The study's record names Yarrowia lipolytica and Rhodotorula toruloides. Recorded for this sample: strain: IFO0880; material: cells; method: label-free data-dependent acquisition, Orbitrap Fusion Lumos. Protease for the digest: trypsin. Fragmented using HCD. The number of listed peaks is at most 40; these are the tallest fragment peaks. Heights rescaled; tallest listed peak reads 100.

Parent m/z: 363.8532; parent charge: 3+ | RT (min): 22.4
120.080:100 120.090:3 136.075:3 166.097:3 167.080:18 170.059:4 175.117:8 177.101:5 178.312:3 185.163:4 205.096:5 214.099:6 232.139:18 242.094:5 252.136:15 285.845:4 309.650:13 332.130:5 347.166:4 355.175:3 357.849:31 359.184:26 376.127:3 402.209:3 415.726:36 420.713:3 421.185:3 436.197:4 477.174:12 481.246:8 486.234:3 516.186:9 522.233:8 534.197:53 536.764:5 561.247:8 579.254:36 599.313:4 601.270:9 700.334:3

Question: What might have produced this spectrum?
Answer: QMLVDRDGR
P(correct): 99%
Also possible: none close

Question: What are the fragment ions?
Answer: 175.117: y1, 232.139: y2, 242.094: b2-H2O, 252.136: y4(2+), 309.650: y5(2+), 347.166: y3, 355.175: b3-H2O, 357.849: prec-H2O(3+), 359.184: y6(2+), 415.726: y7(2+), 481.246: y8(2+), 601.270: y5-NH3, 700.334: y6-NH3

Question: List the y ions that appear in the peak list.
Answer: y1, y2, y3, y4, y5, y6, y7 and y8.